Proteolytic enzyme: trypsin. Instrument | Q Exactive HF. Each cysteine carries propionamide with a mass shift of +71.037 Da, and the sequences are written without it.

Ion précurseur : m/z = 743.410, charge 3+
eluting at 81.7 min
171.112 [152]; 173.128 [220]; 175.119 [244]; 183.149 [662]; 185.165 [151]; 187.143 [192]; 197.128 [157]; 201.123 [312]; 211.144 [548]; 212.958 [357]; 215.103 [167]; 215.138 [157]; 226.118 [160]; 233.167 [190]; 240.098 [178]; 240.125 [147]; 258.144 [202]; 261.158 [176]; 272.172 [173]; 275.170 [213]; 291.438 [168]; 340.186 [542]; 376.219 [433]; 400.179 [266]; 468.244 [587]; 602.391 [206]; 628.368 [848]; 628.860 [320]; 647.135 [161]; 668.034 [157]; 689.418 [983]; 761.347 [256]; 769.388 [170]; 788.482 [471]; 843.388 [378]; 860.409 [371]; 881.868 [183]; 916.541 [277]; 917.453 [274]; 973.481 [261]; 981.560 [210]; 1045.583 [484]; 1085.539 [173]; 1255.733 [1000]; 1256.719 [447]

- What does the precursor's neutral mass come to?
  2227.208 Da, found by subtracting 1.00728 from the m/z and multiplying the difference by 3.

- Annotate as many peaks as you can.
  1255.733 y11+; 689.418 y6+; 628.368 y11++; 183.149 IP-CO internal; 468.244 PLEQ internal; 211.144 IP internal; 340.186 PLE internal; 1045.583 y9+; 788.482 y7+; 376.219 y3+; 843.388 b8-NH3+; 860.409 b8+; 201.123 SL internal; 916.541 y8+; 400.179 NDAV internal; 973.481 b9+; 761.347 b7+; 173.128 SL-CO internal; 275.170 y2+; 602.391 y5+; 258.144 y2-NH3+; 187.143 LT-CO internal; 233.167 a2+; 261.158 b2+; 197.128 LT-H2O internal; 215.138 LT internal; 171.112 AV internal

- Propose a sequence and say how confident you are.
  IFAENDAVIPLEQVSLLTQK, probability 99%

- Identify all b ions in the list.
  b2, b7, b8 and b9.

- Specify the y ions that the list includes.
  y2, y3, y5, y6, y7, y8, y9 and y11.